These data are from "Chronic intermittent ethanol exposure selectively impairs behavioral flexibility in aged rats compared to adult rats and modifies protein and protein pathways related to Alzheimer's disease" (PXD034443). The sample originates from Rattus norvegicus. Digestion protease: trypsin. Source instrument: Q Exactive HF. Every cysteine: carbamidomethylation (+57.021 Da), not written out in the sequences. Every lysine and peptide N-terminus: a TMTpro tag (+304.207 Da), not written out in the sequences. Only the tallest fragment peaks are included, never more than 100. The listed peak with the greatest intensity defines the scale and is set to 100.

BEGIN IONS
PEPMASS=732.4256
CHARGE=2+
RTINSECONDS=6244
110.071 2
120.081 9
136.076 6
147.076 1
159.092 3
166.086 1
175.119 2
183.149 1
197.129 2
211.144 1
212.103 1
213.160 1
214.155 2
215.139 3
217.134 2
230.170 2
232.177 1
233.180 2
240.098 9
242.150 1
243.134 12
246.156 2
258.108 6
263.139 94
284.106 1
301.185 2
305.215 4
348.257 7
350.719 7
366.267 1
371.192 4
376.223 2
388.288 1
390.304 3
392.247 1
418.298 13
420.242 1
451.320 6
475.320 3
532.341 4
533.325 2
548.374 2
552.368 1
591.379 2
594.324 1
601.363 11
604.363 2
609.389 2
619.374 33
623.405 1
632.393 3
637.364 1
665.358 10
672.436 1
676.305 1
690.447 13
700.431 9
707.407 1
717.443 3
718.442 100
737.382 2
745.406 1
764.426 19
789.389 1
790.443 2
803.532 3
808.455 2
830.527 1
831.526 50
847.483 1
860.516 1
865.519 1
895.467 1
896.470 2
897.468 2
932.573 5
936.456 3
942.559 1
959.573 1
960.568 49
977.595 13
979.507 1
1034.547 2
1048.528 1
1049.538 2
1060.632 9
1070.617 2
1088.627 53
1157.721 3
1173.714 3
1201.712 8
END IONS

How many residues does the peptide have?
Number of residues: 11.

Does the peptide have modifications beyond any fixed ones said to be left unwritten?
The answer is no.

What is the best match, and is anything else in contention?
1. LGGSVLEQIPF | secure

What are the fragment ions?
* 120.08 = imm. F
* 166.09 = y_1
* 183.15 = internal IP-CO
* 211.14 = internal IP
* 213.16 = internal VL
* 214.16 = internal QI-CO
* 215.14 = internal LE-CO
* 240.10 = internal EQ-H2O
* 242.15 = internal QI
* 243.13 = internal LE
* 258.11 = internal EQ
* 263.14 = y_2
* 305.22 = tag ion
* 371.19 = internal LEQ
* 376.22 = y_3
* 390.30 = a_1
* 418.30 = b_1
* 475.32 = b_2
* 532.34 = b_3
* 591.38 = a_4
* 601.36 = b_4-H2O
* 619.37 = b_4
* 690.45 = a_5
* 700.43 = b_5-H2O
* 718.44 = b_5
* 803.53 = a_6
* 831.53 = b_6
* 932.57 = a_7
* 942.56 = b_7-H2O
* 960.57 = b_7
* 1060.63 = a_8
* 1070.62 = b_8-H2O
* 1088.63 = b_8
* 1173.71 = a_9
* 1201.71 = b_9

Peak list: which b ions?
b1, b2, b3, b4, b5, b6, b7, b8 and b9.

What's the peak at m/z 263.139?
The annotation at m/z 263.139 is y_2, which stands for the last 2 residues (PF), charge 1+.

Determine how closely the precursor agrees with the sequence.
The theoretical value, m/z 732.4251, yields a relative error of +0.7 ppm.